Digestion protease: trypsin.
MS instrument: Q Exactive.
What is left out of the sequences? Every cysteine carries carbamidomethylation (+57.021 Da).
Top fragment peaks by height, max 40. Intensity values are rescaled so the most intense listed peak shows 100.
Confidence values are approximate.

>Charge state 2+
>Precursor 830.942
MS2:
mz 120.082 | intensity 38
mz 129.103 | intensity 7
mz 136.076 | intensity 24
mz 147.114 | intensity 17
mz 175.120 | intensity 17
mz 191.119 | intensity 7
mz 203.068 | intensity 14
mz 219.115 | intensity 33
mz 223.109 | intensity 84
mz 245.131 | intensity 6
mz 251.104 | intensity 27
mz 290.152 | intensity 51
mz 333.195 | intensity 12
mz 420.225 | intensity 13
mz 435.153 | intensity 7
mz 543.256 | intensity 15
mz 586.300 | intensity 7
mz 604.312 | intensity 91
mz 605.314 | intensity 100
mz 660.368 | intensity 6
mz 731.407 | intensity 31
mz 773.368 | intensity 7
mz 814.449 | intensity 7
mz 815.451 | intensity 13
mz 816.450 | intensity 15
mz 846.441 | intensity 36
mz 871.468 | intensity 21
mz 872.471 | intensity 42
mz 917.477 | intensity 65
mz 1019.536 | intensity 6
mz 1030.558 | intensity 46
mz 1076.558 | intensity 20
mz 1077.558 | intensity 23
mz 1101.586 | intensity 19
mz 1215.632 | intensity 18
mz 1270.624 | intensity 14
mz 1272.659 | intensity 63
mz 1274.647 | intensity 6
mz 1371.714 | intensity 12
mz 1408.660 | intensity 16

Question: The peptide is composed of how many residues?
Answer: 17 residues.

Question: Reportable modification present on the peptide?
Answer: None to report.

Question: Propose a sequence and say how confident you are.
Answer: FAAVGNALADASGEVIR
Estimated confidence: firm

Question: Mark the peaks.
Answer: 917.477: y9 | 1272.659: y13 | 290.152: b3 | 1030.558: y10 | 120.082: imm F | 846.441: y8 | 219.115: b2 | 731.407: y7 | 1101.586: y11 | 1215.632: y12 | 175.120: y1 | 543.256: b6-NH3 | 815.451: b9 | 1371.714: y14 | 191.119: a2 | 660.368: y6

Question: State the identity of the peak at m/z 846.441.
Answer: m/z 846.441 represents y8, namely the last 8 residues (DASGEVIR), charge 1+.

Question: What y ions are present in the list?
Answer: y1, y6, y7, y8, y9, y10, y11, y12, y13 and y14.